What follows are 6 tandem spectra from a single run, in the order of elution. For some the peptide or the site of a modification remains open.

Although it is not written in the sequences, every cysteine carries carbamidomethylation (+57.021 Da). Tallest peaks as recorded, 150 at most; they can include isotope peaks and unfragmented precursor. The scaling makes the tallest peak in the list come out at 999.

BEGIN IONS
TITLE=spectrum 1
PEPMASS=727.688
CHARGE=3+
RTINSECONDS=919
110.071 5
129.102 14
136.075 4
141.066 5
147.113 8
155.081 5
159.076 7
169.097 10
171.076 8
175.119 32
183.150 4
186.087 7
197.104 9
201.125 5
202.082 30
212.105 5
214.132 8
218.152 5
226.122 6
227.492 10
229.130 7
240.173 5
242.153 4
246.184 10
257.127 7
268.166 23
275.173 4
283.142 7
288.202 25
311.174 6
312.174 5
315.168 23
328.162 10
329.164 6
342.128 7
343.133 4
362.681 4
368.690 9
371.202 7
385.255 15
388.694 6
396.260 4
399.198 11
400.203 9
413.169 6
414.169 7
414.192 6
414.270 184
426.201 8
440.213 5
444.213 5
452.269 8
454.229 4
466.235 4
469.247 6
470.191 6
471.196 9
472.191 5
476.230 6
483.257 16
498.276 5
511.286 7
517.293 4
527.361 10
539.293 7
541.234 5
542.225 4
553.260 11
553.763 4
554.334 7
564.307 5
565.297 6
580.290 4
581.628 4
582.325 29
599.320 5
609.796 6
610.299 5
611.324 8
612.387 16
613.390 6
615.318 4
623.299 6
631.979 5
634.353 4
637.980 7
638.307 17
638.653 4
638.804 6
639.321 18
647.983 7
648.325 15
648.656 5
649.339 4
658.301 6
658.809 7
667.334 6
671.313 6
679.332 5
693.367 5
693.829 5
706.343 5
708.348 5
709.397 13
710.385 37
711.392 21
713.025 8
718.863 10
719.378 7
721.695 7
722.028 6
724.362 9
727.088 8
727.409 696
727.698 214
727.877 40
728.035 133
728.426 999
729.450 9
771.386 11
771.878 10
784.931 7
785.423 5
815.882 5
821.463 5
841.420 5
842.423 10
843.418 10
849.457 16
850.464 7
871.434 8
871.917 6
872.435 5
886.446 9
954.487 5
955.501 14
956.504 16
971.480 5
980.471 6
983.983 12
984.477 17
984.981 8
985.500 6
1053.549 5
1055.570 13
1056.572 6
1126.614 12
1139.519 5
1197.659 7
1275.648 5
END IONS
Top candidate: GRPQAEPIPEAEETCRPSR as its M+1 isotope - fair
Assigned peaks: 175.119 y1, 197.104 b2-NH3, 214.132 b2, 368.690 b7 2+, 388.694 y6 2+, 444.213 y7-H2O 2+, 498.276 y4-NH3, 553.260 y9 2+, 553.763 y9 2+ 13C, 565.297 b11-NH3 2+, 611.324 a6, 639.321 b6, 658.301 y5-NH3, 693.829 b13-H2O 2+, 708.348 y18 3+, 721.695 parent-NH3 3+, 722.028 parent-NH3 3+ 13C, 771.386 y13 2+, 821.463 a8, 849.457 b8, 850.464 b8 13C, 983.983 y17 2+, 984.477 y17 2+ 13C, 984.981 y17 2+ 13C2, 1275.648 b12

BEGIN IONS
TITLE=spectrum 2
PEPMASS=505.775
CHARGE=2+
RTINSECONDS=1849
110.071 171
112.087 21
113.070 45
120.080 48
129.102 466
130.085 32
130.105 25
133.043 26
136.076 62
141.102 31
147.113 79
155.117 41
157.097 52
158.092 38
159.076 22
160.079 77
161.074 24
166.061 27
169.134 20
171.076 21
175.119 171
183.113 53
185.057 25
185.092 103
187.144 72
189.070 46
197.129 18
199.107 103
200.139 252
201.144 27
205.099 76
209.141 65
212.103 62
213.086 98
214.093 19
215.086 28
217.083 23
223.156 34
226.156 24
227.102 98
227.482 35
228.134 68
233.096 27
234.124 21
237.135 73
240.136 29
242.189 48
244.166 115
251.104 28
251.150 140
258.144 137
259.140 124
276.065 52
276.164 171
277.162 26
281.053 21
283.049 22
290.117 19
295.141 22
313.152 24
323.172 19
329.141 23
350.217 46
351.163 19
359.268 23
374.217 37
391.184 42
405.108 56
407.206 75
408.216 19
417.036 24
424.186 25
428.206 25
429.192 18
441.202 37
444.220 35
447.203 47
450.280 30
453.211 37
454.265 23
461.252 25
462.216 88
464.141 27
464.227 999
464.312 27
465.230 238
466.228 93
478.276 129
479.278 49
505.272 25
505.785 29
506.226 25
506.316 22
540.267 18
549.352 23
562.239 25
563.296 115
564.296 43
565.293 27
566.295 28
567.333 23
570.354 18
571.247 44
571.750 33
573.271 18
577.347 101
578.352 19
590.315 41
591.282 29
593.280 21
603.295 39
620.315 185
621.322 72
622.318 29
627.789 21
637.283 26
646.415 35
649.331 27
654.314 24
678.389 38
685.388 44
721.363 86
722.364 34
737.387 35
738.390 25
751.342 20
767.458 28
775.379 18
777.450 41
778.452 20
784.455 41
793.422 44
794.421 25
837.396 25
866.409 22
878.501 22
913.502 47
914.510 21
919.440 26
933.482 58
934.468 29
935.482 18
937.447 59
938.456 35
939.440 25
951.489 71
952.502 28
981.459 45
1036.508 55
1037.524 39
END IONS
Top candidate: PEVDVNLPK - good
Assigned peaks: 129.102 y1-H2O, 130.085 y1-NH3, 130.105 y1-H2O 13C, 147.113 y1, 199.107 a2, 226.156 y2-H2O, 227.102 b2, 244.166 y2, 441.202 b4, 454.265 y4-NH3, 540.267 b5, 570.354 y5, 637.283 b6-NH3, 654.314 b6, 685.388 y6, 784.455 y7, 913.502 y8, 914.510 y8 13C

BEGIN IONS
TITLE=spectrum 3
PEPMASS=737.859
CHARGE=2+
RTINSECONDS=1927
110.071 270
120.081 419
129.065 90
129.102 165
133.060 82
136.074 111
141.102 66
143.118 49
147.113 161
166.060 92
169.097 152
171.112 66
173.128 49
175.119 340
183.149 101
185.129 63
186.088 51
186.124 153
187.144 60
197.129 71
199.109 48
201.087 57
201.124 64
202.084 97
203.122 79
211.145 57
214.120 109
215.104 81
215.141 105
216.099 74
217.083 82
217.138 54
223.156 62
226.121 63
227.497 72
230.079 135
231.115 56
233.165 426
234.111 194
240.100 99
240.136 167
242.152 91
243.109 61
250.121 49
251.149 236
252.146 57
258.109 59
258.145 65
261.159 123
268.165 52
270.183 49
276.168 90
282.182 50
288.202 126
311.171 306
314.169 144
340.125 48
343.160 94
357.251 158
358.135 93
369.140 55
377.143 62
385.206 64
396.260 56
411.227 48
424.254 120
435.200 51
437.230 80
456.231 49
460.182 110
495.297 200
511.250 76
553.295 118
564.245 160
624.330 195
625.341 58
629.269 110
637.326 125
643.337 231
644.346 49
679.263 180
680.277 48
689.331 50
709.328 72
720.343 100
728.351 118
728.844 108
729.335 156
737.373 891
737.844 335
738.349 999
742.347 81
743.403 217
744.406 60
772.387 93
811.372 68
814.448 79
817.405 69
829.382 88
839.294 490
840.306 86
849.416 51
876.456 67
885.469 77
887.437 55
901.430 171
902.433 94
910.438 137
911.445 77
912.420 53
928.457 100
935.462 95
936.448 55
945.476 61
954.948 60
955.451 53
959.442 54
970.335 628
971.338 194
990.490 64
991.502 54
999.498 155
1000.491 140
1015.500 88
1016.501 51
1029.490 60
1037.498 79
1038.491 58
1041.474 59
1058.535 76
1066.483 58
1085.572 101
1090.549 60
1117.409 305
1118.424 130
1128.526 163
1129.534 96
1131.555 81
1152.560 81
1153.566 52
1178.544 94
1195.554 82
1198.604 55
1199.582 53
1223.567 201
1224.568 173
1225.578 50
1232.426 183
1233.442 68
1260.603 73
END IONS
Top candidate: LHWTSPDGIYER as its M+1 isotope - speculative
Assigned peaks: 110.071 H immonium, 136.074 Y immonium, 175.119 y1, 223.156 a2, 251.149 b2, 437.230 b3, 637.326 y5, 728.351 parent-H2O 2+, 849.416 y7, 936.448 y8, 1037.498 y9, 1152.560 b10-H2O, 1153.566 b10-H2O 13C, 1223.567 y10, 1224.568 y10 13C, 1225.578 y10 13C2

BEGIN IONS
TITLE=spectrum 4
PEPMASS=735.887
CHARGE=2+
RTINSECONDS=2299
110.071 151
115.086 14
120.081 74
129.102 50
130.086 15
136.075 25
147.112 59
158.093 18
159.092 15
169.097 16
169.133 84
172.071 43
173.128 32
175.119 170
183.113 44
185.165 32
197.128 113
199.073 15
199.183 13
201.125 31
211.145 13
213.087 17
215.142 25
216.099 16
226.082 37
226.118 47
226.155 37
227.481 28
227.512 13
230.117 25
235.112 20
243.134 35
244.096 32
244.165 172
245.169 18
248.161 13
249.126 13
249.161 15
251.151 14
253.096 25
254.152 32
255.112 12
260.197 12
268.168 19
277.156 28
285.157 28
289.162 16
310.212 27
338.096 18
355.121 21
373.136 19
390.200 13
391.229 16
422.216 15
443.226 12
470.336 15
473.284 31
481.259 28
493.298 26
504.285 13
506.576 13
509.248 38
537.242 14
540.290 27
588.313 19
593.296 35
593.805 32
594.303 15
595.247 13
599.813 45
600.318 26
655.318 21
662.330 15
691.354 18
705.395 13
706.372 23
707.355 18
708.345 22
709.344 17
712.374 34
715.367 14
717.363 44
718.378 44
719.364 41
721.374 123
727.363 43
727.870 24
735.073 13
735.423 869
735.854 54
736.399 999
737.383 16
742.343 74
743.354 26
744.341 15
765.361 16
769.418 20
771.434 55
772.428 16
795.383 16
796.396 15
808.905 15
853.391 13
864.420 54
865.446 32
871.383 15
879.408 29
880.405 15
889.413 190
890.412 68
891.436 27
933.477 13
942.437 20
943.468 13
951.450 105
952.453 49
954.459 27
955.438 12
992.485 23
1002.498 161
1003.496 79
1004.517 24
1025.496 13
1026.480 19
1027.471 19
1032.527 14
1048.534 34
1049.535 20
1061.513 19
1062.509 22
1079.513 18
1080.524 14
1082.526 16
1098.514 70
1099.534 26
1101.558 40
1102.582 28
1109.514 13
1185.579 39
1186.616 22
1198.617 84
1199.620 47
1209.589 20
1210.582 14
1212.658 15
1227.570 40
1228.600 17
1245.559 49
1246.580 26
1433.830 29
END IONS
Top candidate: LSAPVIFSDEVHR as its M+1 isotope - firm
Assigned peaks: 110.071 H immonium, 120.081 F immonium, 158.093 y1-NH3, 173.128 a2, 175.119 y1, 183.113 b2-H2O, 201.125 b2, 244.165 a3, 245.169 a3 13C, 254.152 b3-H2O, 310.212 PVI internal, 540.290 y4, 599.813 y10 2+, 600.318 y10 2+ 13C, 655.318 y5, 742.343 y6, 889.413 y7, 890.412 y7 13C, 1002.498 y8, 1003.496 y8 13C, 1101.558 y9, 1198.617 y10, 1199.620 y10 13C

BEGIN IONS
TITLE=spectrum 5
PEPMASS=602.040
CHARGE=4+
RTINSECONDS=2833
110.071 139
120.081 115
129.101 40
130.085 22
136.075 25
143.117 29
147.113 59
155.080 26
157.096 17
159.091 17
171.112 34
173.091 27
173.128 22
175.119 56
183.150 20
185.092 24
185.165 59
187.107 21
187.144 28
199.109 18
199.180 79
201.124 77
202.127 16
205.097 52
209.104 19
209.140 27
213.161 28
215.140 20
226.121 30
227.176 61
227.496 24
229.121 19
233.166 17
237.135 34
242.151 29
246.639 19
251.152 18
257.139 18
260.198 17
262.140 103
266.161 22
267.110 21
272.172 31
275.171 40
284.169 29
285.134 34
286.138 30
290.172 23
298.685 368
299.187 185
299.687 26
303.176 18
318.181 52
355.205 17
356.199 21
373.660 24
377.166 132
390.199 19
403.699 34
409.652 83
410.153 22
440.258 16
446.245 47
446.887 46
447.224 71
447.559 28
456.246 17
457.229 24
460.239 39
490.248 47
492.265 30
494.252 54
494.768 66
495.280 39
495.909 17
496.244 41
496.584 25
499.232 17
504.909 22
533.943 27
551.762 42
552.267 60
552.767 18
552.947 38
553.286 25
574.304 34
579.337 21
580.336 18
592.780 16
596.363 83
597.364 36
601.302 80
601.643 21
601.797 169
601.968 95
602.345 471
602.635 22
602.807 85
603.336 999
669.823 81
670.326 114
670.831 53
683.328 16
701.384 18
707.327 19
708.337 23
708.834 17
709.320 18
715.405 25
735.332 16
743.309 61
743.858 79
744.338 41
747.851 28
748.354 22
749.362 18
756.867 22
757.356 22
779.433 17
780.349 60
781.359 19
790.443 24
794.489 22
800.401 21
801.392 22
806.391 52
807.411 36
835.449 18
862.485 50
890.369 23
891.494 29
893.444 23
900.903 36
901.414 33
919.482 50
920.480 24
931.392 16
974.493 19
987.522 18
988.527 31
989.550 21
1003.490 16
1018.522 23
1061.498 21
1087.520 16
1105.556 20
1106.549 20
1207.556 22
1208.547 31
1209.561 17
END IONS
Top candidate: AVEHLDDLPGALSELSDLHAHK plus a calcium ion in place of two protons (+37.947 Da), site not determined - tentative
Assigned peaks: 110.071 H immonium, 129.101 y1-H2O, 130.085 y1-NH3, 143.117 a2, 147.113 y1, 171.112 b2, 246.639 y4 2+, 266.161 y2-H2O, 284.169 y2, 303.176 y5 2+, 355.205 y3, 447.224 b8 2+, 492.265 y4, 504.909 y14 3+, 708.337 y13 2+, 708.834 y13 2+ 13C, 747.851 y14-H2O 2+, 748.354 y14-H2O 2+ 13C, 756.867 y14 2+, 780.349 b7, 781.359 b7 13C, 807.411 y7, 893.444 b8, 900.903 b17 2+, 1061.498 b20 2+

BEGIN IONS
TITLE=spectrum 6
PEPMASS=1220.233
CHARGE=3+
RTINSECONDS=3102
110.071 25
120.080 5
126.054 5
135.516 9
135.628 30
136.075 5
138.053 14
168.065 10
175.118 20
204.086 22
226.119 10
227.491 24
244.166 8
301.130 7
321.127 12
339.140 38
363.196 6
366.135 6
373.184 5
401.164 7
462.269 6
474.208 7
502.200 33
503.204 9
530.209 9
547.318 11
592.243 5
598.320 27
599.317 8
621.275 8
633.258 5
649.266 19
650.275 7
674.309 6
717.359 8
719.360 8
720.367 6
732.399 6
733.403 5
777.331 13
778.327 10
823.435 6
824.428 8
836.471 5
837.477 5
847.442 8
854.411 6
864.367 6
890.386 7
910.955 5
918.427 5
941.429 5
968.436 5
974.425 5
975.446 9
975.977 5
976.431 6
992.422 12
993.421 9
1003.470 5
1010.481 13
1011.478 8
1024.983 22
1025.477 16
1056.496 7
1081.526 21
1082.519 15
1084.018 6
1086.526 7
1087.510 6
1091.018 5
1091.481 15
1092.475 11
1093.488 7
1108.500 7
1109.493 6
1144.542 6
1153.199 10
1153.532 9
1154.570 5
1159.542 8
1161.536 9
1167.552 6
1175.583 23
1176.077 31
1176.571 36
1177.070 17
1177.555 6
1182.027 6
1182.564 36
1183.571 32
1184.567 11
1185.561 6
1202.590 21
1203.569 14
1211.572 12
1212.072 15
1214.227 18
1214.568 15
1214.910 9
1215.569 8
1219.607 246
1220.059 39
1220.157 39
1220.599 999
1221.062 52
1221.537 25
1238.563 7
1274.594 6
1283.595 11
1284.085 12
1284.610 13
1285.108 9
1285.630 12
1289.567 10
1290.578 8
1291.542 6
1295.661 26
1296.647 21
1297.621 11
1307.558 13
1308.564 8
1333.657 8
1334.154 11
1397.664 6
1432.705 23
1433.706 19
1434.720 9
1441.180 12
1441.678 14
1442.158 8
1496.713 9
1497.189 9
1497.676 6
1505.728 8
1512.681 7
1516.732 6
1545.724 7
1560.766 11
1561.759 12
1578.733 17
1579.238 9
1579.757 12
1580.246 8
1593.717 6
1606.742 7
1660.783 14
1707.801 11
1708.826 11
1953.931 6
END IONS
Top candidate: SNHYFQSQVSEPSTDEIFQ[Deamidated]HLTAYQQEVSTR as its M+1 isotope - fair; or SNHYFQSQVSEPSTDEIFQHLTAYQQEVSTR as its M+2 isotope - speculative
Assigned peaks (best match): 110.071 H immonium, 120.080 F immonium, 136.075 Y immonium, 175.118 y1, 301.130 HY internal, 321.127 b3-H2O, 339.140 b3, 363.196 y3, 401.164 SEPS internal, 462.269 y4, 474.208 a4, 502.200 b4, 503.204 b4 13C, 530.209 PSTDE internal, 621.275 a5, 649.266 b5, 650.275 b5 13C, 719.360 y6, 720.367 y6 13C, 777.331 b6, 847.442 y7, 864.367 b7, 974.425 b8-H2O, 975.446 b17 2+, 975.977 y16 2+, 992.422 b8, 993.421 b8 13C, 1010.481 y8, 1011.478 y8 13C, 1024.983 y17-NH3 2+, 1025.477 y17-NH3 2+ 13C, 1081.526 y9, 1084.018 y18 2+, 1091.481 b9, 1092.475 b9 13C, 1093.488 b9 13C2, 1167.552 y20-NH3 2+, 1182.027 b20 2+, 1182.564 y10, 1183.571 y10 13C, 1184.567 y10 13C2, 1185.561 y10 13C3, 1214.227 parent-NH3 3+, 1214.568 parent-NH3 3+ 13C, 1214.910 parent-NH3 3+ 13C2, 1238.563 b21 2+, 1289.567 b11-H2O, 1290.578 b11-H2O 13C, 1295.661 y11, 1307.558 b11, 1308.564 b11 13C, 1333.657 y23 2+, 1334.154 y23 2+ 13C, 1397.664 y24 2+, 1432.705 y12, 1433.706 y12 13C, 1434.720 y12 13C2, 1441.180 y25 2+, 1441.678 y25 2+ 13C, 1496.713 y26-NH3 2+, 1561.759 y13, 1578.733 y27 2+, 1579.238 y27 2+ 13C, 1708.826 y14

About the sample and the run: The biological source of the sample is Bos taurus. Conditions of this sample: strain: Holstein; material: rumen epithelium. Digestion of the proteins employed trypsin. Measured on Q Exactive HF (HCD).